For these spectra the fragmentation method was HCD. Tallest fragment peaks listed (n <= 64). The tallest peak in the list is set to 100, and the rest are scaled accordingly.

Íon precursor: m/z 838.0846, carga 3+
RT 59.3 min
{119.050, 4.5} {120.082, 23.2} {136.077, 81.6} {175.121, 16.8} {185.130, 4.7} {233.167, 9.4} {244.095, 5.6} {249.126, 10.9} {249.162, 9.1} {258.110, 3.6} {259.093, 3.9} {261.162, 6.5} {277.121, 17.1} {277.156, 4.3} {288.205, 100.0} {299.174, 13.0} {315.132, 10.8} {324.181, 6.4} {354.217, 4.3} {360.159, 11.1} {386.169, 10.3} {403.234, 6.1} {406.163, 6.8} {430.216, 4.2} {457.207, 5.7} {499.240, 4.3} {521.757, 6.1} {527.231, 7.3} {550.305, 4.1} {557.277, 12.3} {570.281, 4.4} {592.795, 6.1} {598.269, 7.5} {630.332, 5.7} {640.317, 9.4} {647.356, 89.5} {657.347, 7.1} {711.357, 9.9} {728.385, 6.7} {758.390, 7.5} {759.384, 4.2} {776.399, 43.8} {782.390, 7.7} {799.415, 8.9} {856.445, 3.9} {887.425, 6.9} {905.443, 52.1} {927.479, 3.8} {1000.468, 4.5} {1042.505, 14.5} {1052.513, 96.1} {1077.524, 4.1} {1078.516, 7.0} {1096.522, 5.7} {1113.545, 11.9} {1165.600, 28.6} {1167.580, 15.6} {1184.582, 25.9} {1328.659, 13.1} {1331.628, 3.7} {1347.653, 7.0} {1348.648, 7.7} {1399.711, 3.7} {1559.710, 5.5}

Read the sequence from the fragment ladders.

In neutral form, the 3+ precursor at m/z 838.0846 has a mass of 2511.232 Da.

y series (read from the C-terminus; start 19.018, water plus a proton):
y1 175.121: +156.103 = R
y2 288.205: +113.084 = L/I
y3 403.234: +115.029 = D
y4 550.305: +147.071 = F
y5 647.356: +97.051 = P
y6 776.399: +129.043 = E
y7 905.443: +129.044 = E
y8 1052.513: +147.070 = F
y9 1165.600: +113.087 = L/I
y10 1328.659: +163.059 = Y
y11 1399.711: +71.052 = A
From the last y ion up to MH+: 1112.53 = a stretch that the mass alone does not identify

b fragments, read from the N-terminus, starting with one proton (1.007):
b2 185.130: +184.123 = perhaps A + L/I (order unknown)
b3 299.174: +114.044 = N
b4 430.216: +131.042 = M
b(n) 657.347: +227.131 = perhaps A + R, or L/I + N, or Q + V (order unknown)
b(n) 728.385: +71.038 = A
b(n) 799.415: +71.030 = A
b(n) 856.445: +57.030 = G
b(n) 927.479: +71.034 = A
b(n) 1042.505: +115.026 = D
b(n) 1113.545: +71.040 = A
b(n) 1184.582: +71.037 = A
b(n) 1347.653: +163.071 = Y

These singly charged ions give only part of the sequence: <184.123>NM<227.131>AAGADAAYLFEEPFDLR. Each L may be isoleucine.

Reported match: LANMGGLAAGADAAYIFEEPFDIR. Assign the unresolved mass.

The gap of 184.123 is LA, calculated 184.121.
The gap of 227.131 is GGL, calculated 227.127.
Total: 2511.210 Da calculated, 2511.232 Da from the precursor.

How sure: 0.99
Labelled peaks: y1 at 175.121, y2 at 288.205, y3 at 403.234, y4 at 550.305, y5 at 647.356, y5++ at 324.181, y6 at 776.399, y7 at 905.443, y8 at 1052.513, y9 at 1165.600, y10 at 1328.659, y11 at 1399.711, b2 at 185.130, b3 at 299.174, b4 at 430.216, b7 at 657.347, b8 at 728.385, b9 at 799.415, b10 at 856.445, b11 at 927.479, b12 at 1042.505, b13 at 1113.545, b14 at 1184.582, b15 at 1347.653, y5-NH3 at 630.332, y6-H2O at 758.390, y7-H2O at 887.425, b6-NH3 at 527.231, b7-NH3 at 640.317, b8-NH3 at 711.357, b9-NH3 at 782.390, b13-NH3 at 1096.522, int IF-CO at 233.167, int GAD at 244.095, int FE-CO at 249.126, int YI-CO at 249.162, int ADA at 258.110, int EE at 259.093, int IF at 261.162, int FE at 277.121, int YI at 277.156, int AGAD at 315.132, int PFD at 360.159, int FEE at 406.163, Imm-F at 120.082, Imm-Y at 136.077, b15 13C at 1348.648